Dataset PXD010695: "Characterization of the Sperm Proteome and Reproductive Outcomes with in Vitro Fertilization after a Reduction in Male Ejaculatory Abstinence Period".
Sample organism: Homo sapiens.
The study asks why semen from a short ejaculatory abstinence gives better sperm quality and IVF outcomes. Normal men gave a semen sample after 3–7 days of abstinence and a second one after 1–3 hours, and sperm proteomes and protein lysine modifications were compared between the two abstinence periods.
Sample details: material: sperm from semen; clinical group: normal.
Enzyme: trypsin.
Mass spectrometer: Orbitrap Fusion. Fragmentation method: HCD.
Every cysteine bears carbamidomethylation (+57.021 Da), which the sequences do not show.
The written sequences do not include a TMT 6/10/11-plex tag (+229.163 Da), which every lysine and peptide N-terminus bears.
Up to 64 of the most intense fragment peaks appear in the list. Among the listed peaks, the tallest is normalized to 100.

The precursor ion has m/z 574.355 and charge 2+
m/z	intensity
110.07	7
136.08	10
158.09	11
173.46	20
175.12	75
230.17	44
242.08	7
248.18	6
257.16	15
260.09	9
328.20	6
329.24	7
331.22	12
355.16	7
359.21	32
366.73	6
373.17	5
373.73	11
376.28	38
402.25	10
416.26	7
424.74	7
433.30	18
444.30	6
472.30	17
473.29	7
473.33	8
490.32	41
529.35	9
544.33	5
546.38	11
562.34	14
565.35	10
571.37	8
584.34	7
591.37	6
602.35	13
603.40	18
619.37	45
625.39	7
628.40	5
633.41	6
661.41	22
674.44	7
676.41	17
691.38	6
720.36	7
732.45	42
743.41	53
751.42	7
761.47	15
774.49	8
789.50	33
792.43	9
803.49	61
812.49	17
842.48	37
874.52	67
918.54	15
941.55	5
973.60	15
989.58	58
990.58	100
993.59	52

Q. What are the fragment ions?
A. 158.09 (y_1-17); 175.12 (y_1); 230.17 (whole tag); 257.16 (y_2-17); 328.20 (y_3-17); 331.22 (a_1); 359.21 (b_1); 416.26 (y_4); 444.30 (a_2); 472.30 (b_2); 529.35 (y_5); 565.35 (p-18^2); 591.37 (a_3); 619.37 (b_3); 676.41 (y_6); 732.45 (b_4); 789.50 (y_7); 803.49 (b_5); 874.52 (b_6); 973.60 (b_7)

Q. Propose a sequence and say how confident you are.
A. ELFLAAVR [99%]

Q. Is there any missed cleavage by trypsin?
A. No site was missed.

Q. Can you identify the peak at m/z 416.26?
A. Peak m/z 416.26 -> y_4: the last 4 residues (AAVR), charge 1+.

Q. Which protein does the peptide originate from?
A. Peroxisomal targeting signal 1 receptor (PEX5, P50542), residues 473 to 480.

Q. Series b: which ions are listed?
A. b1, b2, b3, b4, b5, b6 and b7.